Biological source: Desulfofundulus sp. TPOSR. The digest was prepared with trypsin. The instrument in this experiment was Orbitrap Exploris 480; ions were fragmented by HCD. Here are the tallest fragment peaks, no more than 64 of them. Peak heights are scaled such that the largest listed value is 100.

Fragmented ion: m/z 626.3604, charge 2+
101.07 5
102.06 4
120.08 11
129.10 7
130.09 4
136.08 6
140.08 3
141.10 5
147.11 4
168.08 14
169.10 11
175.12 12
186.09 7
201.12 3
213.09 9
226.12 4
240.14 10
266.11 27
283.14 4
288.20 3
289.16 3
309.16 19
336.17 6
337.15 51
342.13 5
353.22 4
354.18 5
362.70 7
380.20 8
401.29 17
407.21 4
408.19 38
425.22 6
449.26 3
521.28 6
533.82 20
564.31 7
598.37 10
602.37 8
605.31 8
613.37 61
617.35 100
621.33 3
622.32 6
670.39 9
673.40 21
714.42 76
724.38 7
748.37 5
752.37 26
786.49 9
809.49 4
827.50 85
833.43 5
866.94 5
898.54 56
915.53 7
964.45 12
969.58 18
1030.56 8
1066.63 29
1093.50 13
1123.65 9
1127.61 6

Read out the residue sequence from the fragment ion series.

Precursor (2+) at m/z 626.3604: neutral mass 1250.706 Da.

In the y series, reading runs from the C-terminus and begins at water plus a proton (19.018):
y1 175.12: +156.10 = R
y2 288.20: +113.08 = L/I
y3 401.29: +113.09 = L/I
y5 613.37: +212.08 = a gap that could be D + P
y6 714.42: +101.05 = T
y7 827.50: +113.08 = L/I
y8 898.54: +71.04 = A
y9 969.58: +71.04 = A
y10 1066.63: +97.05 = P
y11 1123.65: +57.02 = G
From: last y ion; to: whole peptide (MH+); difference: 128.06 = Q

b fragments, read from the N-terminus, starting with one proton (1.007):
b2 186.09: +185.08 = a gap that could be A + N, or G + Q
b3 283.14: +97.05 = P
b4 354.18: +71.04 = A
b5 425.22: +71.04 = A

That gives QGPAALT{212.08}LLR; these steps do not settle the rest. L stands for leucine or isoleucine, which have the same mass.

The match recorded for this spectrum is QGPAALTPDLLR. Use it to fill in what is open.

Gap 212.08 -> PD (212.080)
The peptide's calculated mass is 1250.698 Da.

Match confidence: 0.99
Fragment assignments: 101.07 a1, 141.10 internal-PA-CO, 168.08 b2-H2O, 169.10 internal-PA, 175.12 y1, 186.09 b2, 213.09 internal-PD, 226.12 internal-GPA, 240.14 internal-PAA, 266.11 b3-NH3, 283.14 b3, 288.20 y2, 336.17 b4-H2O, 337.15 b4-NH3, 353.22 internal-PAAL, 354.18 b4, 401.29 y3, 407.21 b5-H2O, 408.19 b5-NH3, 425.22 b5, 521.28 b6-NH3, 533.82 y10 2+, 613.37 y5, 617.35 precursor-H2O 2+, 621.33 b7-H2O, 622.32 b7-NH3, 714.42 y6, 809.49 y7-H2O, 827.50 y7, 898.54 y8, 969.58 y9, 1066.63 y10, 1123.65 y11
Likely co-fragmented peptide: GYRDLFPDELAARVEK, charge 3, m/z 627.00; its peaks: 147.11 y1, 602.37 y5, 605.31 b5, 673.40 y6, 752.37 b6, 786.49 y7, 915.53 y8, 964.45 b8, 1093.50 b9, 1127.61 y10